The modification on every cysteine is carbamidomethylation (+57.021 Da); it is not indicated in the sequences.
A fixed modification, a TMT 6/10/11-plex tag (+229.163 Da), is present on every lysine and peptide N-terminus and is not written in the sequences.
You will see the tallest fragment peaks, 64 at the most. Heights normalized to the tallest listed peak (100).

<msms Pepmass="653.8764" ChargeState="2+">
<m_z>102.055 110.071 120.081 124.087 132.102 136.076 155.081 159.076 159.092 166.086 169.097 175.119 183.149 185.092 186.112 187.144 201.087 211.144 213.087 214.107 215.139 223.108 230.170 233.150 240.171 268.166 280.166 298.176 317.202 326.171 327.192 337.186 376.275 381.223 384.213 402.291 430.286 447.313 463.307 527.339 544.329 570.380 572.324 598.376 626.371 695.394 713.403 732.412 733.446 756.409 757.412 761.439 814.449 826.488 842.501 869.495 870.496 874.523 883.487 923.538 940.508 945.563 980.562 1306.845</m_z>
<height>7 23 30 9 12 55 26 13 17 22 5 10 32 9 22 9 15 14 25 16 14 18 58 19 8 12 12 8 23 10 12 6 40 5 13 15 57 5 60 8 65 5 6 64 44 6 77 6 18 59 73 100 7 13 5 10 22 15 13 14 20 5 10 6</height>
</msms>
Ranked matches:
1) SIPAYLAETL (99%)
Modifications: only the fixed ones
Chemical formula: C58[13C]4H100N11[15N]O18
Intensity explained: 33%
Bonds covered: 9 of 9
Ions assigned:
y_1	132.102
y_2	233.150
b_1	317.202
b_2	430.286
b_3	527.339
b_4	598.376
b_5	761.439
b_6	874.523
b_7	945.563
y_2-18	215.139
a_2	402.291
a_4	570.380
a_5	733.446
imm(E)	102.055
imm(Y)	136.076
tag ion	230.170

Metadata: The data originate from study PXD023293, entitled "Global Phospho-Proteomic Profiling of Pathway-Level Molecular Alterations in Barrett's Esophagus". Biological source: Homo sapiens. Conditions of this sample: material: esophageal biopsy; multiplexed: Barrett's esophagus, paired adjacent normal and non-Barrett's control biopsies. Digestion protease: trypsin. For these measurements the instrument was Q Exactive HF-X. Fragments with a clear isotope pattern were recalculated as singly charged ions.